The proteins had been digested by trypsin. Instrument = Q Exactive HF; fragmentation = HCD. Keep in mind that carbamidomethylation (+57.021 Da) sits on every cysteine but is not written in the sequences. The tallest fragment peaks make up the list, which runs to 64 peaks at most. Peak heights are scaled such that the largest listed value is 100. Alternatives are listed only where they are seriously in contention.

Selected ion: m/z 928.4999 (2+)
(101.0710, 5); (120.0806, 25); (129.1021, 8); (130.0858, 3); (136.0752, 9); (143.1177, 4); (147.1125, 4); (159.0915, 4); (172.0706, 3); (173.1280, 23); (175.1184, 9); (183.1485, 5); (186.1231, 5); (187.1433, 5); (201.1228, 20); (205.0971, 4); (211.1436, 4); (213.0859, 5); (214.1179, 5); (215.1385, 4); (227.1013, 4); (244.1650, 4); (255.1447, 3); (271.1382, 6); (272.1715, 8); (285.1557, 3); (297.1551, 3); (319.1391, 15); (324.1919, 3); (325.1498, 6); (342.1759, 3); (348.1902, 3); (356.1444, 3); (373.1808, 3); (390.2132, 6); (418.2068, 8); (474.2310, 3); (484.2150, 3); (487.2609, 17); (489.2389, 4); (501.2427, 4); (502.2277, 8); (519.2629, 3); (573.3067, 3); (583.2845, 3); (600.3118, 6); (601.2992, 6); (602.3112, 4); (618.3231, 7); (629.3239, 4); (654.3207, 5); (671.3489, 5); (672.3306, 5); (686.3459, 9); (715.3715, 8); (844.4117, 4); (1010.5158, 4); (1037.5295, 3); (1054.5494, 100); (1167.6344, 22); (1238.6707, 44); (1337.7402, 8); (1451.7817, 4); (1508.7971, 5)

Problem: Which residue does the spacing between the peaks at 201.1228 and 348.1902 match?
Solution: A residue mass of 147.0684, that of phenylalanine (F), matches the observed gap of 147.0674.

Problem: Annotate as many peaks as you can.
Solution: {"imm F": 120.0806, "internal GN": 172.0706, "a2": 173.1280, "y1": 175.1184, "internal LP-CO": 183.1485, "internal NV-CO": 186.1231, "b2": 201.1228, "internal FG": 205.0971, "internal LP": 211.1436, "internal NV": 214.1179, "y2-NH3": 255.1447, "internal GNV": 271.1382, "y2": 272.1715, "internal NVA": 285.1557, "internal FGN": 319.1391, "internal GNVA": 342.1759, "b3": 348.1902, "internal VFGN": 418.2068, "y4": 487.2609, "b5-H2O": 501.2427, "b5-NH3": 502.2277, "b6-H2O": 600.3118, "b6-NH3": 601.2992, "b6": 618.3231, "b7-H2O": 671.3489, "b7-NH3": 672.3306, "y6": 715.3715, "y7": 844.4117, "y9-NH3": 1037.5295, "y9": 1054.5494, "y10": 1167.6344, "y11": 1238.6707, "y12": 1337.7402, "y13": 1451.7817, "y14": 1508.7971}

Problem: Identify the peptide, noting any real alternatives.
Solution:
1. TVFGNVALPLELDNTPR: very strong, 99%

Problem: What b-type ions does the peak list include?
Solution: b2, b3 and b6.

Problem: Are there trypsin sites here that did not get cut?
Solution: No, none.

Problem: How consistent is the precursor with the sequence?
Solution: That is an error of +0.7 ppm, since the calculated m/z is 928.4993.